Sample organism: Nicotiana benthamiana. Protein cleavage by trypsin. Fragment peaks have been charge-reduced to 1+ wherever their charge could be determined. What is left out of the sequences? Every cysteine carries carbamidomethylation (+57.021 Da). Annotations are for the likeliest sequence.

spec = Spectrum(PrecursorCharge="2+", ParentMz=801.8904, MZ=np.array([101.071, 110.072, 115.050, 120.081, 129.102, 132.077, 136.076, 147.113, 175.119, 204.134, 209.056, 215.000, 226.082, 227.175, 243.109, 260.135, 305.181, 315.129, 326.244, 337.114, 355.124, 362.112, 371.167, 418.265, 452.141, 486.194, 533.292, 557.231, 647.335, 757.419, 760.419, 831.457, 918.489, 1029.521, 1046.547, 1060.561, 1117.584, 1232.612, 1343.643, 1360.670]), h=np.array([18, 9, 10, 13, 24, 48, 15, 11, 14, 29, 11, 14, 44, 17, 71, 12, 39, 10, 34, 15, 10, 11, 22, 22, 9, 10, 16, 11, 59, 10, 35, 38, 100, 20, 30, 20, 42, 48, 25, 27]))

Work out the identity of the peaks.
imm(Q) (101.071), y1-H2O (129.102), y1 (147.113), y2 (204.134), b2-NH3 (226.082), b2 (243.109), y3 (305.181), int QDA (315.129), b3 (371.167), y4 (418.265), b4 (486.194), y5 (533.292), b5 (557.231), y6 (647.335), y7 (760.419), y8 (831.457), y9 (918.489), y10-NH3 (1029.521), y10 (1046.547), y11 (1117.584), y12 (1232.612), y13-NH3 (1343.643), y13 (1360.670)

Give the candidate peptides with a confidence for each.
#1 NQQDAQSAINDLTGK: confident, 99%

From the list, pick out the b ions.
b2, b3, b4 and b5.

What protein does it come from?
Oligouridylate-binding protein 1B-like (LOC104249672, A0A1U7Z0K9, Nicotiana sylvestris), residues 186 to 200 (not unique: other genes encoding it, 1).

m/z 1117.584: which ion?
Peak m/z 1117.584 -> y11: the last 11 residues (AQSAINDLTGK), charge 1+.